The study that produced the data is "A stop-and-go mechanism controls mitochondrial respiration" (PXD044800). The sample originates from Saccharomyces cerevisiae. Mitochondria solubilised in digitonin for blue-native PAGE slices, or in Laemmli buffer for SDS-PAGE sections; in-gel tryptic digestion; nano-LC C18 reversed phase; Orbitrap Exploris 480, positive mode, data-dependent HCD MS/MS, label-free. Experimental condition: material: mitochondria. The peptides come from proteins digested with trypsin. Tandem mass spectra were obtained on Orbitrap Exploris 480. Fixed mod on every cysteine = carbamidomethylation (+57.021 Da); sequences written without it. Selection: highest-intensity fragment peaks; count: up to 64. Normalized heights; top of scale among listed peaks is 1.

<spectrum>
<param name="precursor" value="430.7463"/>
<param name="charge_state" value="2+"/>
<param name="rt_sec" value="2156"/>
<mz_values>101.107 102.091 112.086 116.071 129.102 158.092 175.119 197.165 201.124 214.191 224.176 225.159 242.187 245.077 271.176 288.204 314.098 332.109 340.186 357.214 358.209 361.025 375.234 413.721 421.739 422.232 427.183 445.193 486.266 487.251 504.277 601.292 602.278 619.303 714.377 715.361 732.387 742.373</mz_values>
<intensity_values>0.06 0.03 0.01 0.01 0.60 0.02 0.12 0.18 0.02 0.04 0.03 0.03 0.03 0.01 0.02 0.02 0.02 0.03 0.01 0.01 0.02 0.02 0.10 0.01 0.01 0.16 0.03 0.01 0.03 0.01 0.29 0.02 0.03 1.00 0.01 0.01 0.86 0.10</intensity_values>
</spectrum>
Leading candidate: KIDESIR
Est. probability: 0.99
Modified residues: none
Formula: C36H65N11O13
Precursor error: +2.0 ppm
Bonds covered: 6 of 6
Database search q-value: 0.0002
Protein match: Mitochondrial inner membrane m-AAA protease component YTA12 (YTA12, P40341)
Position in protein: 99-105
Protein's organism: Saccharomyces cerevisiae
Precursor neutral mass: 859.478 Da
What each peak is: 175.119: y1 | 288.204: y2 | 375.234: y3 | 504.277: y4 | 619.303: y5 | 732.387: y6 | 242.187: b2 | 357.214: b3 | 158.092: y1-NH3 | 271.176: y2-NH3 | 358.209: y3-NH3 | 486.266: y4-H2O | 487.251: y4-NH3 | 601.292: y5-H2O | 602.278: y5-NH3 | 714.377: y6-H2O | 715.361: y6-NH3 | 224.176: b2-H2O | 225.159: b2-NH3 | 340.186: b3-NH3 | 101.107: a1 | 214.191: a2 | 421.739: precursor-H2O++ | 422.232: precursor-NH3++ | 201.124: int. SI | 245.077: int. DE | 314.098: int. DES-H2O | 332.109: int. DES | 445.193: int. IDES | 112.086: Imm-R-NH3